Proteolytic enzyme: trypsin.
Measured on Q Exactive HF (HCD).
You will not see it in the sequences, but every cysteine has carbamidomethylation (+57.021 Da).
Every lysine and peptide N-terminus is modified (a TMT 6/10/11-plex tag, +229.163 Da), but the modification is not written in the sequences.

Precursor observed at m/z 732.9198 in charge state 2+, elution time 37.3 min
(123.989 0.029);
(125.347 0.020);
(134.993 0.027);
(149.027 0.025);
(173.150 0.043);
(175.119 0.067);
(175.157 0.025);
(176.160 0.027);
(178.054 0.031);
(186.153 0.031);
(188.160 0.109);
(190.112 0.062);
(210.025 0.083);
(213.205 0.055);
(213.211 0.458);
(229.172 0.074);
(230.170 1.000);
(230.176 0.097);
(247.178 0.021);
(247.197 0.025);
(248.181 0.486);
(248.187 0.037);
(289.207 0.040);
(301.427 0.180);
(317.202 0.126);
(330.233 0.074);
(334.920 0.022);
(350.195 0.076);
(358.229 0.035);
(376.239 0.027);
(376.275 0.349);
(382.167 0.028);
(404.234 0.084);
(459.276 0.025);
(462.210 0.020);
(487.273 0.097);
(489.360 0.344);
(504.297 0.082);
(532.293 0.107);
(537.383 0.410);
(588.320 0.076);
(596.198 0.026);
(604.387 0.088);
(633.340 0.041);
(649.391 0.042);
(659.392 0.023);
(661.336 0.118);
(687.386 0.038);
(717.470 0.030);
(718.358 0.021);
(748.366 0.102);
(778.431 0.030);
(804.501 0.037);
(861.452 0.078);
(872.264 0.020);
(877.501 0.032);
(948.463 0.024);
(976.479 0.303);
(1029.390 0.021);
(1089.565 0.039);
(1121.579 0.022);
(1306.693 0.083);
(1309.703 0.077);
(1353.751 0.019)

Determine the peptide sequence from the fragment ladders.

At charge 2+, a precursor m/z of 732.9198 gives a neutral mass of 1463.825 Da.

y ladder as read from the C-terminus, with water plus a proton (19.018) as the base:
y1 376.275: +357.257 = K(+229.16)
y2 489.360: +113.085 = L/I
y3 604.387: +115.027 = D
y4 717.470: +113.083 = L/I
y5 804.501: +87.031 = S
MH+ - last y ion: 660.33 = a gap (residues unknown)

b ladder, starting at 1.007 for a proton, read from the N-terminus:
b1 317.202: +316.195 = S with the terminal +229.16
b2 404.234: +87.032 = S
b3 532.293: +128.059 = Q
b4 661.336: +129.043 = E
b5 748.366: +87.030 = S
b6 861.452: +113.086 = L/I
b7 976.479: +115.027 = D
b8 1089.565: +113.086 = L/I
Remainder from the last b ion to MH+ minus water: 357.26 = K(+229.16)

For the matched peptide, SSQESLDIK, the calculated mass is 1463.824 Da. The ladders do not distinguish L from I.

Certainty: 99%
Fragment assignments: whole tag at 230.170 | a1 at 289.207 | b1 at 317.202 | a2 at 376.239 | y1 at 376.275 | b2 at 404.234 | y2 at 489.360 | a3 at 504.297 | b3 at 532.293 | y3 at 604.387 | a4 at 633.340 | b4 at 661.336 | y4 at 717.470 | b5 at 748.366 | y5 at 804.501 | b6 at 861.452 | b7 at 976.479 | b8 at 1089.565